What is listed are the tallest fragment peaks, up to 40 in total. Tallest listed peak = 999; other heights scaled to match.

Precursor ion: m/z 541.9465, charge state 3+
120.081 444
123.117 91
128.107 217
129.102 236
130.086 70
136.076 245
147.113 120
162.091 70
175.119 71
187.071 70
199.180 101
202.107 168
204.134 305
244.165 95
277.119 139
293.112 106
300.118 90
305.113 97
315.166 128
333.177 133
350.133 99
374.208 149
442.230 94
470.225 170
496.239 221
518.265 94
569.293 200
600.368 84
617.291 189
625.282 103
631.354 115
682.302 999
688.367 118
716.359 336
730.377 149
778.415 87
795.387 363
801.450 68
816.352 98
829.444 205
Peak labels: F immonium 120.081; y1-H2O 129.102; y1-NH3 130.086; Y immonium 136.076; y1 147.113; int GE 187.071; y2 204.134; int EY 293.112; int PSD 300.118; y3-H2O 315.166; y3 333.177; int GEY 350.133; int PSDGL 470.225; y4 496.239; b6 569.293; int PSDGLF 617.291; y5 625.282; y6 682.302; a7 688.367; b7 716.359; y7 795.387; a8 801.450; b8 829.444
Peptide matches:
1. VPSDGLFLIGEYEGK (prob. 99%)
Mods: none; Chemical formula: C75H114N16O24; Intensity explained: 72%; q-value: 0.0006; Organism: Mus musculus; Observed mass: 1622.818 Da

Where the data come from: organism=Mus musculus. Sample conditions: strain: C57BL/6; material: jejunum enterocytes. The protease here was trypsin. Peptides were fragmented with HCD.